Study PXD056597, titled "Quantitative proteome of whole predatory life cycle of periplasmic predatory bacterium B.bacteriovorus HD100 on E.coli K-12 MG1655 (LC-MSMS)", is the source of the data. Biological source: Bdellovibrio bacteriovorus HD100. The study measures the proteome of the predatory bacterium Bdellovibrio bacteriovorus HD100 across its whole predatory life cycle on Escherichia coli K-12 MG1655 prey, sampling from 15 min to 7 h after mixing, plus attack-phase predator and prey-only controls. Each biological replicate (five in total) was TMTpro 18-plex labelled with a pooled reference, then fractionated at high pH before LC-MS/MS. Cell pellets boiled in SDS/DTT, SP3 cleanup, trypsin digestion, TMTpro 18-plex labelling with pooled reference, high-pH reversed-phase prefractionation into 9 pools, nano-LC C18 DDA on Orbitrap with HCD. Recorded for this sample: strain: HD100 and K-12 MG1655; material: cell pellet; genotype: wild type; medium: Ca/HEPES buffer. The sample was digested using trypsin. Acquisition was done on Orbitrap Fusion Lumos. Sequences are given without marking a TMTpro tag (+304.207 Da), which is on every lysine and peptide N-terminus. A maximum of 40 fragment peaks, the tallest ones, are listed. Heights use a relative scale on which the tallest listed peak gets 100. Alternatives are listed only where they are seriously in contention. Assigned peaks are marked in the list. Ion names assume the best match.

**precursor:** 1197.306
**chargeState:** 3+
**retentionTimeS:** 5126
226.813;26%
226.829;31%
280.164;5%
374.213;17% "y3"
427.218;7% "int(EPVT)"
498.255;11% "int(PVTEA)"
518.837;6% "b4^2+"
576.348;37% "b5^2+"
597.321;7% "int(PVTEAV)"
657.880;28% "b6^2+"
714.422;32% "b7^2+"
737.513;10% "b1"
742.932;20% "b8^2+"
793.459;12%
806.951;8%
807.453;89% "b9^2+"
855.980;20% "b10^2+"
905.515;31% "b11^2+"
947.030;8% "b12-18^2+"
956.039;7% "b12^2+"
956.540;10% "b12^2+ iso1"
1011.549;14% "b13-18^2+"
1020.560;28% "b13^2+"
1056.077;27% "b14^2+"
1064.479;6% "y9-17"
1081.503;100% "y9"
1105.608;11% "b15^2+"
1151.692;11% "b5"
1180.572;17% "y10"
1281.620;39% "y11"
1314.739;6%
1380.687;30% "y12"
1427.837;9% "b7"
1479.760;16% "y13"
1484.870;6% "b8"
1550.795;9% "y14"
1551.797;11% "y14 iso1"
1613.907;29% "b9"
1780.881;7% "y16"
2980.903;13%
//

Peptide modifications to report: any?
Negative.

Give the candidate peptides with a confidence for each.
{"KVAEDYLGEPVTEAVVTVPAYFNDAQR": 0.99}

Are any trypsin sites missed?
Cleavage did not occur after K1; the total is 1.

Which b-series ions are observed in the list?
b1, b4, b5, b6, b7, b8, b9, b10, b11, b12, b13, b14 and b15.